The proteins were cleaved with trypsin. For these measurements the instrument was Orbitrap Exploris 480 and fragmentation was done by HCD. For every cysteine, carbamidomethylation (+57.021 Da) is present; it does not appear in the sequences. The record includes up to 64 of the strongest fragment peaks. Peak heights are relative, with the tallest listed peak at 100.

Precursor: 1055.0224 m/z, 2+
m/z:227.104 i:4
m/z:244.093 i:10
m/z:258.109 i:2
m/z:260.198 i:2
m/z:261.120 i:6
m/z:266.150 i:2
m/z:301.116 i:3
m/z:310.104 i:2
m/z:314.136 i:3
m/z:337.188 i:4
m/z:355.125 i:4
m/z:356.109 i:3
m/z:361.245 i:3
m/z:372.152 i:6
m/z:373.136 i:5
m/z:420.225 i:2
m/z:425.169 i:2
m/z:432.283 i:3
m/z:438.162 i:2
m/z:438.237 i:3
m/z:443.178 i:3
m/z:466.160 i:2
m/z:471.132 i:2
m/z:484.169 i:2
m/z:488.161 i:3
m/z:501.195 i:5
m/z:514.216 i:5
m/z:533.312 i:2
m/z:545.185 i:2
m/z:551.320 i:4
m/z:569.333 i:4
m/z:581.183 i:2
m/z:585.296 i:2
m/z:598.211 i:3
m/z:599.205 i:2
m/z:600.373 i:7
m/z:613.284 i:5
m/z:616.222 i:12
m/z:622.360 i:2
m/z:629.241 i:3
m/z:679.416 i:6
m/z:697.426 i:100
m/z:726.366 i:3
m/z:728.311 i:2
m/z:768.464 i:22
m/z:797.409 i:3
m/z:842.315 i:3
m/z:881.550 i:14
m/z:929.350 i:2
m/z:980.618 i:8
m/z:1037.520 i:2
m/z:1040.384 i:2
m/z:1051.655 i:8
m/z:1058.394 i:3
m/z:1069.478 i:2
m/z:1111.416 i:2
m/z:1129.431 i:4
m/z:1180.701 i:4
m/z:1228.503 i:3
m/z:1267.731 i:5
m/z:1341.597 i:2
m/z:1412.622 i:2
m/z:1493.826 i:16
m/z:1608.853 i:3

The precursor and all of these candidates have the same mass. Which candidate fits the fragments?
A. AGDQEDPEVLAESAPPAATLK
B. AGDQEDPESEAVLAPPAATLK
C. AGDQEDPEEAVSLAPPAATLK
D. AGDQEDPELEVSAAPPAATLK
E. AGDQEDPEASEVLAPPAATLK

Answer B: AGDQEDPESEAVLAPPAATLK. The counts of b and y ions that match are 16 for A, 23 for B, 18 for C, 16 for D and 20 for E.

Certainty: 99%
Fragment matches: 260.198 -> y2 +LK; 361.245 -> y3 +T; 432.283 -> y4 +A; 600.373 -> y6 +PA; 697.426 -> y7 +P; 768.464 -> y8 +A; 881.550 -> y9 +L; 980.618 -> y10 +V; 1051.655 -> y11 +A; 1180.701 -> y12 +E; 1267.731 -> y13 +S; 1493.826 -> y15 +PE; 1608.853 -> y16 +D; 244.093 -> b3 +AGD; 372.152 -> b4 +Q; 501.195 -> b5 +E; 616.222 -> b6 +D; 842.315 -> b8 +PE; 929.350 -> b9 +S; 1058.394 -> b10 +E; 1129.431 -> b11 +A; 1228.503 -> b12 +V; 1412.622 -> b14 +LA; 679.416 -> y7-H2O; 355.125 -> b4-NH3; 484.169 -> b5-NH3; 598.211 -> b6-H2O; 1040.384 -> b10-H2O; 1111.416 -> b11-H2O; 227.104 -> int(PE); 258.109 -> int(QE); 266.150 -> int(APP); 301.116 -> int(GDQ); 314.136 -> int(PES); 337.188 -> int(APPA); 373.136 -> int(DQE); 438.237 -> int(PPAAT); 443.178 -> int(PESE); 488.161 -> int(DQED); 514.216 -> int(PESEA); 551.320 -> int(PPAATL); 613.284 -> int(PESEAV)